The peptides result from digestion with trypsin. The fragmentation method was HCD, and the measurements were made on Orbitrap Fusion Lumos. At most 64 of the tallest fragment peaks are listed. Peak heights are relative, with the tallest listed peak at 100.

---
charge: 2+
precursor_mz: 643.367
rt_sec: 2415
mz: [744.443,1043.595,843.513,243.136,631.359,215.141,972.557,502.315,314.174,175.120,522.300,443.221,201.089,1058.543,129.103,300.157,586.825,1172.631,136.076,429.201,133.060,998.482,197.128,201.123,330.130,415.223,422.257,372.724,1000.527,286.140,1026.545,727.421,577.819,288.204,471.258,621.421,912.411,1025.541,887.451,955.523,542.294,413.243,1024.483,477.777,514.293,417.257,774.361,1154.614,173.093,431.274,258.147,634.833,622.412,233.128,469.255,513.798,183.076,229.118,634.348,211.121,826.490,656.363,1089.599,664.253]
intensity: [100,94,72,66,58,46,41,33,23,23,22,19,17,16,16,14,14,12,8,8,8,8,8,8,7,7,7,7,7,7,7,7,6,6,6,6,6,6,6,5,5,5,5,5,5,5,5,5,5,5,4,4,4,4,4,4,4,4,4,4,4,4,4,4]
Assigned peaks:
173.093: internal EA-CO
175.120: y1
183.076: internal EA-H2O
201.089: internal EA
215.141: a2
243.136: b2
300.157: internal AEV
314.174: b3
330.130: internal EAE
372.724: y6²⁺
413.243: internal AEVL
415.223: a4
422.257: y7²⁺
429.201: internal EAEV
431.274: y3
443.221: b4
477.777: y8-H2O²⁺
502.315: y4
522.300: y9²⁺
577.819: y10-H2O²⁺
586.825: y10²⁺
631.359: y5
727.421: y6-NH3
744.443: y6
826.490: y7-NH3
843.513: y7
955.523: y8-NH3
972.557: y8
1043.595: y9
1172.631: y10
Likeliest peptide: LEAEVLEAQKR - 99%
Modifications: none; Elemental formula: C55H96N16O19; Calculated mass: 1284.7038 Da; Share of listed intensity explained: 78%; Backbone bonds with an ion: 9 of 10; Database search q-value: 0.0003; Measured neutral mass: 1284.719 Da